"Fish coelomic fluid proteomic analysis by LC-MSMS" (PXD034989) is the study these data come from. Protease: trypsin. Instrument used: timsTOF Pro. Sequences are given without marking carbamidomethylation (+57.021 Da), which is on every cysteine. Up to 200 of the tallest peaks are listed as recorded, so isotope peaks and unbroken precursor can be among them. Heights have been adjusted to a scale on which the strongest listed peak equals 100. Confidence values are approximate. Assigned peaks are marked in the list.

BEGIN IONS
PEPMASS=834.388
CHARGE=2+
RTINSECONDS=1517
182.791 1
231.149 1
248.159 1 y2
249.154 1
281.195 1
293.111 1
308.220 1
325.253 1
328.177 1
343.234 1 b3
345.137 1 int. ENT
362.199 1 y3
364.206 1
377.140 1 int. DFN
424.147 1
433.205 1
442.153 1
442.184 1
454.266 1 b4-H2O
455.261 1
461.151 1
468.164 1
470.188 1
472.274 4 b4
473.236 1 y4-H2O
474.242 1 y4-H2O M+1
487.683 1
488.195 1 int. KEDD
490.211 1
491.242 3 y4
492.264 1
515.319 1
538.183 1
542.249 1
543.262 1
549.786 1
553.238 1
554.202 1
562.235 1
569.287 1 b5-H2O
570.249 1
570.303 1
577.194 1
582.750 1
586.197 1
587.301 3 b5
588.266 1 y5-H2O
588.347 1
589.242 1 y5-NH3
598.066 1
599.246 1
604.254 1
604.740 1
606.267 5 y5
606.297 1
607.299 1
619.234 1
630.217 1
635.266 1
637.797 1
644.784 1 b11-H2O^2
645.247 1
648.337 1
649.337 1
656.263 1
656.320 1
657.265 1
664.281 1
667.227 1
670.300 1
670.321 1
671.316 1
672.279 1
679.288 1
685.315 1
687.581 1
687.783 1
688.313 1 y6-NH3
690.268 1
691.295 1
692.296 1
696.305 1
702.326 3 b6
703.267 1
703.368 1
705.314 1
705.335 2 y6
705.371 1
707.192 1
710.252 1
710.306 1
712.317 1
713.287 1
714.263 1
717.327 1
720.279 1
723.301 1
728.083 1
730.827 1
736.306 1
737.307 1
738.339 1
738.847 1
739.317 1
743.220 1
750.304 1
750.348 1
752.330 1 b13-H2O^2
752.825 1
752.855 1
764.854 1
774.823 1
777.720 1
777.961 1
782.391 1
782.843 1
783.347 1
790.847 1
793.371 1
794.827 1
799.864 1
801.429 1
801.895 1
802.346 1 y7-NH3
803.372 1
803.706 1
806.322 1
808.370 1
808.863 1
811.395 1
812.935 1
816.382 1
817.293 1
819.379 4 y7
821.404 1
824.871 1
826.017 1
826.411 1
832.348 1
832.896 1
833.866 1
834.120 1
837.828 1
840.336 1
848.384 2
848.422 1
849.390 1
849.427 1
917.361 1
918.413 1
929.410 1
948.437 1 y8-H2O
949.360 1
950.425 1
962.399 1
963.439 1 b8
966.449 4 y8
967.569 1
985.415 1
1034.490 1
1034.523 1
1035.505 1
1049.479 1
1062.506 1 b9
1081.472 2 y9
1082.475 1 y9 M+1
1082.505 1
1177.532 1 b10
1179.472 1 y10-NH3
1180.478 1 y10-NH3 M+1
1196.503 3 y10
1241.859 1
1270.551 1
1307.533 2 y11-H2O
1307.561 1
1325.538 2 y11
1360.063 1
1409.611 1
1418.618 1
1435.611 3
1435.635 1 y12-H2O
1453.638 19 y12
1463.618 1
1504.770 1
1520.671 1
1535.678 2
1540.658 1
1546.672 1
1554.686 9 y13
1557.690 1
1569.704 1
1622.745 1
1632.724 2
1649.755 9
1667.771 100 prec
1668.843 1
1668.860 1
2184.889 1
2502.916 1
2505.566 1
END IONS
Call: LTKEDDFNVDENTK
Confidence: 0.99
Close rivals: n/a
Modified residues: none
Formula: C70H110N18O29
Monoisotopic mass: 1666.7686 Da
Intensity explained: 75%
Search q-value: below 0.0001
Precursor neutral mass: 1666.761 Da